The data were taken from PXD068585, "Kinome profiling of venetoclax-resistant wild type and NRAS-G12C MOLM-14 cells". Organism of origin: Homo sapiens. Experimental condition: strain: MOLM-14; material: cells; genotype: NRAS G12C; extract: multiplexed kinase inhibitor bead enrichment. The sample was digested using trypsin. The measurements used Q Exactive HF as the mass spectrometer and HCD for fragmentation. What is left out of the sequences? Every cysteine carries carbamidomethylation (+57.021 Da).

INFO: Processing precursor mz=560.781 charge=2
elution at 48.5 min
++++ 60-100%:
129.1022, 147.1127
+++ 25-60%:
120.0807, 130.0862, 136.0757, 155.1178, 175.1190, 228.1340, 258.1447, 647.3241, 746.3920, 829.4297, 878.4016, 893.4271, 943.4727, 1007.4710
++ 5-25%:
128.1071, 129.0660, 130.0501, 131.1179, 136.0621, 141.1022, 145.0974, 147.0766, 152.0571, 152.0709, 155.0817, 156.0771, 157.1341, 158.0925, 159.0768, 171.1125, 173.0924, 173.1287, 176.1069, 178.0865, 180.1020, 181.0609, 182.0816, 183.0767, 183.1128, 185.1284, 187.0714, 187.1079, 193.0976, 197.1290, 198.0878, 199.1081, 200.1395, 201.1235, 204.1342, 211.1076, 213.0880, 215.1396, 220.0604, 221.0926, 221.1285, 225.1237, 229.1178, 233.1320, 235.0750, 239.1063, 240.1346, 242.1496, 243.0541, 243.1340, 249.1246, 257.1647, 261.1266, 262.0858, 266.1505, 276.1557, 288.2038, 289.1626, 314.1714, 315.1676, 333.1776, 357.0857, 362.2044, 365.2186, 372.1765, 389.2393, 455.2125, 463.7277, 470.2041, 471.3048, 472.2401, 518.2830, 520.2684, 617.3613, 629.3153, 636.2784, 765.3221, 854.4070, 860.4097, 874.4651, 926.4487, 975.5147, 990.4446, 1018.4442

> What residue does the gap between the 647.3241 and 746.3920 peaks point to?
The match is valine (V): gap 99.0679, residue mass 99.0684.

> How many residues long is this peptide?
Number of residues: 9.

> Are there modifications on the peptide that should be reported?
Yes. Modification list: oxidation on M3.

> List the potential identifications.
{"INM(+15.99)VEELEK": "99%"}

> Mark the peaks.
129.1022  y1-18
130.0862  y1-17
147.1127  y1
200.1395  a2
211.1076  b2-17
228.1340  b2
258.1447  y2-18
276.1557  y2
372.1765  internal-EEL
389.2393  y3
518.2830  y4
629.3153  y5-18
647.3241  y5
746.3920  y6
829.4297  y7-64
893.4271  y7
943.4727  y8-64
990.4446  y8-17
1007.4710  y8

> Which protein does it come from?
Lysine--tRNA ligase (KARS1, Q15046), residues 394 to 402.

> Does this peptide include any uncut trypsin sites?
Count: 0.